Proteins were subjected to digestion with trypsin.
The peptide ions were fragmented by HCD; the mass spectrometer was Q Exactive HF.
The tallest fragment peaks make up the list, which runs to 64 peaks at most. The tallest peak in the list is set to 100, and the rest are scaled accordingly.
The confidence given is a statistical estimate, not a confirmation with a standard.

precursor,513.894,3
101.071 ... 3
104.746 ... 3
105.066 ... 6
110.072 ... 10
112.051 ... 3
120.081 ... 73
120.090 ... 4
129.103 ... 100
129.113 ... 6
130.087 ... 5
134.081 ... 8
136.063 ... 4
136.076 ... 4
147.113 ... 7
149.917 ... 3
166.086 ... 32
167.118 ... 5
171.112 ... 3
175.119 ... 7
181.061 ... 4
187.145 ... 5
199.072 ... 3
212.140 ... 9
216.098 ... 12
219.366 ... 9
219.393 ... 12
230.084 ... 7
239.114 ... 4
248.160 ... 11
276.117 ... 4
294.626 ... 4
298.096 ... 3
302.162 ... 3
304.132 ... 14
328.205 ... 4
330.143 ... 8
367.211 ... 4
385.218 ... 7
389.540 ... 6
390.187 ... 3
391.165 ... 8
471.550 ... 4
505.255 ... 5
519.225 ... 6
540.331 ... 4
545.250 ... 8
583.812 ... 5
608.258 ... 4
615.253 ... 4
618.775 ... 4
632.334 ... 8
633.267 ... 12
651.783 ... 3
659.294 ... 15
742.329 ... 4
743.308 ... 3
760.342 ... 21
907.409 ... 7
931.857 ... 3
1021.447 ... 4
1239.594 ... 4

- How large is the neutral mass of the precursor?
  Evaluating 3 × (m/z − 1.00728) gives 1538.660 Da.

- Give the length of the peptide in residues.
  Residue count: 12.

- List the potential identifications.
  [+57.0215]-VM[+15.9949]SQNFTNC[+57.0215]HTK - 0.90

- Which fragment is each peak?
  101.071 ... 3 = imm. Q
104.746 ... 3 = ?
105.066 ... 6 = ?
110.072 ... 10 = imm. H
112.051 ... 3 = ?
120.081 ... 73 = imm. F
120.090 ... 4 = ?
129.103 ... 100 = a1
129.113 ... 6 = ?
130.087 ... 5 = y1-NH3
134.081 ... 8 = ?
136.063 ... 4 = ?
136.076 ... 4 = ?
147.113 ... 7 = y1
149.917 ... 3 = ?
166.086 ... 32 = ?
167.118 ... 5 = ?
171.112 ... 3 = ?
175.119 ... 7 = ?
181.061 ... 4 = ?
187.145 ... 5 = ?
199.072 ... 3 = ?
212.140 ... 9 = ?
216.098 ... 12 = int SQ
219.366 ... 9 = ?
219.393 ... 12 = ?
230.084 ... 7 = ?
239.114 ... 4 = int HT
248.160 ... 11 = y2
276.117 ... 4 = ?
294.626 ... 4 = ?
298.096 ... 3 = int C[+57.0215]H
302.162 ... 3 = ?
304.132 ... 14 = b2
328.205 ... 4 = ?
330.143 ... 8 = int SQN
367.211 ... 4 = y3-H2O
385.218 ... 7 = y3
389.540 ... 6 = ?
390.187 ... 3 = ?
391.165 ... 8 = b3
471.550 ... 4 = ?
505.255 ... 5 = ?
519.225 ... 6 = b4
540.331 ... 4 = ?
545.250 ... 8 = y4
583.812 ... 5 = ?
608.258 ... 4 = ?
615.253 ... 4 = b5-H2O
618.775 ... 4 = y10^2+
632.334 ... 8 = ?
633.267 ... 12 = b5
651.783 ... 3 = ?
659.294 ... 15 = y5
742.329 ... 4 = y6-H2O
743.308 ... 3 = y6-NH3
760.342 ... 21 = y6
907.409 ... 7 = y7
931.857 ... 3 = ?
1021.447 ... 4 = y8
1239.594 ... 4 = ?

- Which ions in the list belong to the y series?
  y1, y2, y3, y4, y5, y6, y7, y8 and y10.